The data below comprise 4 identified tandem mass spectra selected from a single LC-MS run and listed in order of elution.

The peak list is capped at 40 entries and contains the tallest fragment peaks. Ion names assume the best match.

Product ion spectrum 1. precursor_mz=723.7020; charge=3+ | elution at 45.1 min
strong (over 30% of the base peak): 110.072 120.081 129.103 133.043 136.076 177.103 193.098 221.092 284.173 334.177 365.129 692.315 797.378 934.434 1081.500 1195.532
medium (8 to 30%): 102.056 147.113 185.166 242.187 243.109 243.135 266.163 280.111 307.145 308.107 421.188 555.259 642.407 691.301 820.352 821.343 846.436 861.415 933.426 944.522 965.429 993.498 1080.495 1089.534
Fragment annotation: 147.11 y(1) | 307.15 y(2) | 555.26 y(4) | 692.32 y(5) | 965.43 y(7) | 1195.53 y(9) | 797.38 y(13)++ | 861.42 y(14)++ | 221.09 b(2) | 334.18 b(3) | 129.10 y(1)-H2O | 193.10 a(2) | 242.19 IK internal | 280.11 FC(cam)-CO internal | 308.11 FC(cam) internal | 102.06 imm(E) | 110.07 imm(H) | 120.08 imm(F) | 133.04 imm(C(cam)) | 136.08 imm(Y)
Possible sequences:
* GYLIKPTTVTEC(cam)LHTFC(cam)K picked at isotope +1 (confident, 99%)
Protein match: Polycomb group RING finger protein 5 (PCGF5, Q86SE9)

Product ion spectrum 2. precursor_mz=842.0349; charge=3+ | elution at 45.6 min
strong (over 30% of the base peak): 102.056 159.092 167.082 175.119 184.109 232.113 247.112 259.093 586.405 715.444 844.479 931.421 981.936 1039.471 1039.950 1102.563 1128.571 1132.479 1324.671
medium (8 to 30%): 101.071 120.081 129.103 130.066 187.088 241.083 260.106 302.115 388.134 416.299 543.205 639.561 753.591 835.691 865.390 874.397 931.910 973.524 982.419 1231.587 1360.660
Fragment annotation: 175.12 y(1) | 416.30 y(3) | 586.41 y(5) | 715.44 y(6) | 844.48 y(7) | 973.52 y(8) | 1102.56 y(9) | 1360.66 y(11) | 874.40 y(14)++ | 931.42 y(15)++ | 981.94 y(16)++ | 1039.47 y(17)++ | 1132.48 y(18)++ | 260.11 b(2) | 865.39 y(14)-H2O++ | 543.21 b(4)-H2O | 101.07 a(1) | 232.11 a(2) | 835.69 prec-H2O+++ | 241.08 EE-H2O internal | 259.09 EE internal | 302.12 WD internal | 388.13 EEE internal | 102.06 imm(E) | 159.09 imm(W)
Possible sequences:
* QMWDTNEEEEEEEEEGLLKR picked at isotope +1 (confident, 98%)
Protein match: BCL-6 corepressor-like protein 1 (BCORL1, Q5H9F3)

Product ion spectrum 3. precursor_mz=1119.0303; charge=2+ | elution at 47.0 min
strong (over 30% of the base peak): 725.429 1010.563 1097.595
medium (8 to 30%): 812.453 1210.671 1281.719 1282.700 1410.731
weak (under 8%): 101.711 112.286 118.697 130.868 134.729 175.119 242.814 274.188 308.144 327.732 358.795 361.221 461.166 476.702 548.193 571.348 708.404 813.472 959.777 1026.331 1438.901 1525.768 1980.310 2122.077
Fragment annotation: 175.12 y(1) | 274.19 y(2) | 361.22 y(3) | 571.35 y(5) | 725.43 y(7) | 812.45 y(8) | 1010.56 y(10) | 1097.60 y(11) | 1210.67 y(12) | 1281.72 y(13) | 1410.73 y(14) | 1525.77 y(15) | 461.17 b(5) | 548.19 b(6) | 708.40 y(7)-NH3
Possible sequences:
* GSDNSSYDEALSPTSPGPLSVR picked at isotope +1 (confident, 99%)
Protein match: Polyhomeotic-like protein 1 (PHC1, P78364)

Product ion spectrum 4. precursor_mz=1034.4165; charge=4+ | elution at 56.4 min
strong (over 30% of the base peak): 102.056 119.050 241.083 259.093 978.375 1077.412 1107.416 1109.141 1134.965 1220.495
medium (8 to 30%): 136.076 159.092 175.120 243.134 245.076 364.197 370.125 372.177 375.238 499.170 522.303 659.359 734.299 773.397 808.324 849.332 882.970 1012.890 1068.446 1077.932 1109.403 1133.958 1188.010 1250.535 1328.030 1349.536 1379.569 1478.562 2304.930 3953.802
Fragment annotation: 175.12 y(1) | 375.24 y(3) | 522.30 y(4) | 659.36 y(5) | 1250.54 y(10) | 1379.57 y(11) | 1012.89 y(16)++ | 1077.41 y(17)++ | 1133.96 y(18)++ | 734.30 b(6) | 849.33 b(7) | 978.38 b(8) | 1107.42 b(9) | 1220.50 b(10) | 1349.54 b(11) | 1478.56 b(12) | 102.06 imm(E)
Possible sequences:
* GRFEDEDEELEEEEELEEEEEEEEEDMSHFSLR picked at isotope +3 (probable, 90%)
Protein match: Polycomb group RING finger protein 6 (PCGF6, Q9BYE7)

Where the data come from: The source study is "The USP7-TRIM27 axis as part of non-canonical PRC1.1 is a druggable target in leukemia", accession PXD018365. The sample was taken from Homo sapiens. The study examines how the deubiquitinase USP7 and TRIM27 contribute to the non-canonical PRC1.1 Polycomb complex in leukemia cells. GFP-tagged Polycomb subunits or USP7 were pulled down from K562 nuclear extracts, and interactors were quantified label-free. Pull-downs compared USP7 inhibitor (P22077) treatment with DMSO vehicle. The sample: strain: K562; genotype: expressing GFP-RING1B; treatment: vehicle (DMSO); extract: GFP-Trap pull-down. Protein digestion was performed with trypsin. Fragment spectra were generated by HCD and measured on Q Exactive.